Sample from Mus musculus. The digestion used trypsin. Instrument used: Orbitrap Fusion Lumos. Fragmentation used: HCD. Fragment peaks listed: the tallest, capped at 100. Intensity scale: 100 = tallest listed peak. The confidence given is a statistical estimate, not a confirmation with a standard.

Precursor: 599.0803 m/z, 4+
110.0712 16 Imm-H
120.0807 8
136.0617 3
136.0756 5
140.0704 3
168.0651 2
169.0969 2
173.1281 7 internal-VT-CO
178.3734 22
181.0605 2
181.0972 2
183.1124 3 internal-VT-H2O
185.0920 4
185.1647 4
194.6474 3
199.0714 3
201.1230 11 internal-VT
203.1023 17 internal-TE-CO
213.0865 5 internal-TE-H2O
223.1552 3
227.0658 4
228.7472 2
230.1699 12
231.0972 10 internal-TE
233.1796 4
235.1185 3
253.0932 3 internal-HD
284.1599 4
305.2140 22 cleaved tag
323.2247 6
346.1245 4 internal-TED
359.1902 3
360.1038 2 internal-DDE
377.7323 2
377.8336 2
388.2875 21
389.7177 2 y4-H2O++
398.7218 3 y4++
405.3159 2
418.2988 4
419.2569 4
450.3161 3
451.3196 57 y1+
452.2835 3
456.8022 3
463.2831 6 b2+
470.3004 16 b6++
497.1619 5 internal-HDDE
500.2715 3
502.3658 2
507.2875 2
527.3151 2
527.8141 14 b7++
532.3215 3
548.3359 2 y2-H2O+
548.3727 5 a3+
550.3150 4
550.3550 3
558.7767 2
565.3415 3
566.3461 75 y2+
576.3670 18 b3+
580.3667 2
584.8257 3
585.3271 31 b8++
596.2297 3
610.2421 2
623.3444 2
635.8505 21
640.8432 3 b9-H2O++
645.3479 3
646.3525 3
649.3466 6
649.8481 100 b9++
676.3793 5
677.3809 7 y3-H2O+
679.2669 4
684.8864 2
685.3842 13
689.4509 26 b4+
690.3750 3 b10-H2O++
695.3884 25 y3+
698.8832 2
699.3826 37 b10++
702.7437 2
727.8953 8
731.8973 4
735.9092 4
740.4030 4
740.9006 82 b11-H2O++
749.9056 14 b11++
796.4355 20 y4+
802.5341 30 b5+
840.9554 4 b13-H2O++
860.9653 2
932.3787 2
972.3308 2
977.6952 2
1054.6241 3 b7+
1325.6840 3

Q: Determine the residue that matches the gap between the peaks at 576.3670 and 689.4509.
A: The interval measures 113.0839 and matches leucine or isoleucine (L/I), residue mass 113.0841.

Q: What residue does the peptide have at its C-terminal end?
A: That is lysine (K).

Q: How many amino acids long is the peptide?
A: The peptide has 16 residues.

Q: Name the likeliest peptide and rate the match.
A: [TMTpro]-SALILHDDEVTVTEDK[TMTpro] 99%